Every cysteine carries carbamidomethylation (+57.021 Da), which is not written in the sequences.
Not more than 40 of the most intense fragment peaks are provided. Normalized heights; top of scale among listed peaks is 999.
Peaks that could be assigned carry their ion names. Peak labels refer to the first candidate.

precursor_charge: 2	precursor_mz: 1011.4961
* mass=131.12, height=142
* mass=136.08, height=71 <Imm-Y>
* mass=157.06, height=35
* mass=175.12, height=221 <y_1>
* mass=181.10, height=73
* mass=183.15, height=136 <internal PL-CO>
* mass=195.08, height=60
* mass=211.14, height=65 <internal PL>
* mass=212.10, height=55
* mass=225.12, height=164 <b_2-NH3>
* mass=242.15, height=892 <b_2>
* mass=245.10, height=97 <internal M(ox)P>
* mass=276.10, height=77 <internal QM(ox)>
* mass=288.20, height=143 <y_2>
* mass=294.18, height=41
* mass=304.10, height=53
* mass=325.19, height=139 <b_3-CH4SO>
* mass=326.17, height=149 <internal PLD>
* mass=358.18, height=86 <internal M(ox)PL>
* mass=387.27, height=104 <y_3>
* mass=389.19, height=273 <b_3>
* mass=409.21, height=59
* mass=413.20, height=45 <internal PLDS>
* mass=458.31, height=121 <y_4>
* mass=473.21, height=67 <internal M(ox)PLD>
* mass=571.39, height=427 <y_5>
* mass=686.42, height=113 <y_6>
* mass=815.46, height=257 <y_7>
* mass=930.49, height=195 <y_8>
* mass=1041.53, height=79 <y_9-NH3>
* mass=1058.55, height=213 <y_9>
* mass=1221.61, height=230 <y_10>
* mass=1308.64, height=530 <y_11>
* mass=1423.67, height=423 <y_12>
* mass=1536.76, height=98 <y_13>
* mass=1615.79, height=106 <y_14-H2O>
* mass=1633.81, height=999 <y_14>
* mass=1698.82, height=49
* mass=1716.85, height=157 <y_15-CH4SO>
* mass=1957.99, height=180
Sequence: LQM(ox)PLDSYQDEDLAVLR
Chance of being right: 99%
Modified residues: oxidation on M3
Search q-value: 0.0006
Observed mass: 2020.978 Da

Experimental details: The study's record names Spodoptera frugiperda and Trichoplusia ni. Digest: trypsin. Fragment m/z values are singly charged equivalents where a charge could be assigned, and as recorded otherwise.